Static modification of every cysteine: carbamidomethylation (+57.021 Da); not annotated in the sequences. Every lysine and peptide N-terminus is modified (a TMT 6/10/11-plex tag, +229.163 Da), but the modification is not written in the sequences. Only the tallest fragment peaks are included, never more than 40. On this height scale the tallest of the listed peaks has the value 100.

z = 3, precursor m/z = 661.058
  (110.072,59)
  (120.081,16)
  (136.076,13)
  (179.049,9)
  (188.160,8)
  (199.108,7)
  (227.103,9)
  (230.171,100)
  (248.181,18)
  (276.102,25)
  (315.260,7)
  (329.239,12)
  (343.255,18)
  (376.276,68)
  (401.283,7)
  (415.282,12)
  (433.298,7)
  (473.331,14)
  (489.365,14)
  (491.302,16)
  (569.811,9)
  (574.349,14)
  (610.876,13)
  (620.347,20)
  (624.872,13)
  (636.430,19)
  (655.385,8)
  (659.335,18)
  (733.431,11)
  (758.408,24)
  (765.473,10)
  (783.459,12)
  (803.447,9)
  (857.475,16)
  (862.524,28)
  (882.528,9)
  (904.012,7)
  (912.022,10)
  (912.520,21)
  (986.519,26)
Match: LKEFGNTLEDK
How sure: near certain, 99%
Molecular formula: C81[13C]12H152N17[15N]3O26; Organism: Homo sapiens; Precursor neutral mass: 1980.152 Da
Explained peaks: 120.08 is imm F, 230.17 is whole tag, 315.26 is a1, 343.26 is b1, 376.28 is y1, 415.28 is b3++, 491.30 is y2, 574.35 is b6++, 620.35 is y3, 624.87 is b7++, 655.39 is precursor-NH3+++, 733.43 is y4, 803.45 is b10++

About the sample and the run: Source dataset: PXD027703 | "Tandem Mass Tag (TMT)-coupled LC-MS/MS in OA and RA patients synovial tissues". Species: Homo sapiens. The sample: run type: fraction series; material: synovial tissue; mixed groups: rheumatoid arthritis pools and osteoarthritis pools; extract: high pH reversed-phase peptide fraction. Cleaved with trypsin. Spectra were recorded on Q Exactive using HCD fragmentation.